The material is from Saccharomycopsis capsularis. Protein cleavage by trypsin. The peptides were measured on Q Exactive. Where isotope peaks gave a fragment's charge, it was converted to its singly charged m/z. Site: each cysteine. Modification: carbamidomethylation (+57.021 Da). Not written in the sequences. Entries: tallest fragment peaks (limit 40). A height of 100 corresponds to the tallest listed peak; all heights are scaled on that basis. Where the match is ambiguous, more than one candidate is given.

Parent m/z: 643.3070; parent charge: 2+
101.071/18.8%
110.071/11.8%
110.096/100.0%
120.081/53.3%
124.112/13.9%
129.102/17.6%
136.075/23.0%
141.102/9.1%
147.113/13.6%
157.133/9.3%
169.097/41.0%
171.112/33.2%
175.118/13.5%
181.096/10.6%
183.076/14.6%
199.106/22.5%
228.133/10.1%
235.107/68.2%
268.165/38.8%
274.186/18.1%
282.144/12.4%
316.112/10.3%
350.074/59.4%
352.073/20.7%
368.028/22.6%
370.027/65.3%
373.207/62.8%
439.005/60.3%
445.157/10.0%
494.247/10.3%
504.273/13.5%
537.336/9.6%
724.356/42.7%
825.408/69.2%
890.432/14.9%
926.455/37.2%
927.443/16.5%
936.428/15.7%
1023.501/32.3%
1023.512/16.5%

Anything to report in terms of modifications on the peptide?
No, none to report.

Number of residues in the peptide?
It has 11 residues.

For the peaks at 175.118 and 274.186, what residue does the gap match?
The two peaks differ by 99.068; this matches valine (V), residue mass 99.068.

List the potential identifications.
DFPTTGYTEVR
Posterior probability: 0.99

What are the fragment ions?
[(120.081, "imm. F"), (136.075, "imm. Y"), (175.118, "y1"), (235.107, "a2"), (274.186, "y2"), (504.273, "y4"), (724.356, "y6"), (825.408, "y7"), (926.455, "y8"), (1023.512, "y9")]

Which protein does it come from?
NADH:ubiquinone oxidoreductase 30kDa subunit domain-containing protein (DASC09_026890, A0AAV5QKX6, Saccharomycopsis crataegensis), residues 217 to 227.